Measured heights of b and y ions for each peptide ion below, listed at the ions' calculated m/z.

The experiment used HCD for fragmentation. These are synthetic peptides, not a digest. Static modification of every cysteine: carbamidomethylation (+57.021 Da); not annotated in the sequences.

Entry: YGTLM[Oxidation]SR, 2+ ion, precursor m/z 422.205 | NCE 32
175.119	16	y1+
221.092	39	b2+
261.639	10	y4++
262.151	16	y2+
312.163	2	y5++
322.140	9	b3+
409.186	46	y3+
522.270	37	y4+
623.318	36	y5+
680.340	100	y6+

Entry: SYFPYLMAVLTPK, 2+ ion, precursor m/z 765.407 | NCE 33
147.113	25	y1+
244.166	79	y2+
251.103	100	b2+
345.213	27	y3+
398.171	7	b3+
458.297	9	y4+
495.224	1	b4+
557.366	7	y5+
566.825	31	y10++
628.403	17	y6+
640.360	12	y11++
759.443	26	y7+
771.371	2	b6+
872.527	29	y8+
1035.591	19	y9+
1132.643	56	y10+
1185.601	1	b10+
1279.712	6	y11+

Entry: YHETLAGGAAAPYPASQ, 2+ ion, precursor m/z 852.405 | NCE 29
147.076	8	y1+
234.108	34	y2+
301.130	5	b2+
305.146	4	y3+
402.198	100	y4+
430.172	4	b3+
450.714	2	b9++
486.233	3	b10++
521.751	2	b11++
531.220	4	b4+
565.262	5	y5+
570.278	2	b12++
644.304	8	b5+
651.809	1	b13++
662.314	23	y6+
700.336	1	b14++
715.341	12	b6+
733.352	6	y7+
735.854	1	b15++
772.362	4	b7+
779.370	1	b16++
804.389	1	y8+
829.384	6	b8+
900.421	14	b9+
971.458	23	b10+
989.469	1	y11+
1042.495	44	b11+
1139.548	3	b12+
1274.638	5	y14+
1302.611	23	b13+
1470.701	3	b15+
1557.733	1	b16+

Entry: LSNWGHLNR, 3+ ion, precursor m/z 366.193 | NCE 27
175.119	19	y1+
201.123	18	b2+
270.156	26	y4++
289.162	16	y2+
298.667	15	y5++
391.706	45	y6++
402.246	27	y3+
448.728	21	y7++
492.244	70	y8++
539.305	30	y4+
596.326	100	y5+
782.406	32	y6+

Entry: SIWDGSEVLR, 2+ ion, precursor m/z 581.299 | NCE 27
175.119	8	y1+
201.123	40	b2+
288.203	8	y2+
387.203	5	b3+
387.271	9	y3+
388.201	1	y7++
481.241	55	y8++
502.230	4	b4+
516.314	7	y4+
537.783	2	y9++
559.251	1	b5+
603.346	9	y5+
646.283	1	b6+
660.367	58	y6+
775.394	62	y7+
874.394	1	b8+
961.474	100	y8+
1074.558	1	y9+